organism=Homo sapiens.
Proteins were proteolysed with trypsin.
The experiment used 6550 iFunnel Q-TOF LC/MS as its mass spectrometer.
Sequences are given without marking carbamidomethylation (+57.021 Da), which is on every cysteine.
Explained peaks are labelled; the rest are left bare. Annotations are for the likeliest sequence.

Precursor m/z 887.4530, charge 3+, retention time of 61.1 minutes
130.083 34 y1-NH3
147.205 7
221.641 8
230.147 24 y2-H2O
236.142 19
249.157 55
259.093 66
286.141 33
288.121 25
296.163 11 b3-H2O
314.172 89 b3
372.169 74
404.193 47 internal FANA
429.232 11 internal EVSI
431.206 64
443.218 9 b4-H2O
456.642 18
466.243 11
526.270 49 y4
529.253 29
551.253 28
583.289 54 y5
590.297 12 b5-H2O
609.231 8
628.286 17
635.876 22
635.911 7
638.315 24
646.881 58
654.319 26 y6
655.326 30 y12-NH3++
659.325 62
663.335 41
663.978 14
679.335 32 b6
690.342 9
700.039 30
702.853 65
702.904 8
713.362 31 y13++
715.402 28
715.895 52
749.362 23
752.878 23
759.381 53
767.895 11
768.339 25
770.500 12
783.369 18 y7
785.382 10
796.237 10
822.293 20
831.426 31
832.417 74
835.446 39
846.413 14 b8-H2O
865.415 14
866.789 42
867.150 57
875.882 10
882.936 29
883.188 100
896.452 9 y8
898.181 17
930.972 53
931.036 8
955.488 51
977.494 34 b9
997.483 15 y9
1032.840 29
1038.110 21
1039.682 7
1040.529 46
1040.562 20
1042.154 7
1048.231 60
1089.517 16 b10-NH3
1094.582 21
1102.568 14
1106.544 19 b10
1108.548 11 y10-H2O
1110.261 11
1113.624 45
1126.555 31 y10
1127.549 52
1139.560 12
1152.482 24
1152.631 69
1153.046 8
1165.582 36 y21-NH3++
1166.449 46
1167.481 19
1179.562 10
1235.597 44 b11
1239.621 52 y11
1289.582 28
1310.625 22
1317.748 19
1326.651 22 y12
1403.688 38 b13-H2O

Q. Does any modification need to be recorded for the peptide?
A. No modifications to list.

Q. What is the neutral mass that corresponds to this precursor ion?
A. The calculation (m/z − 1.00728) × 3 returns 2659.337 Da.

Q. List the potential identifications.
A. ELAFFANALEEVSIETIEAGFMTK
Estimated confidence: 90%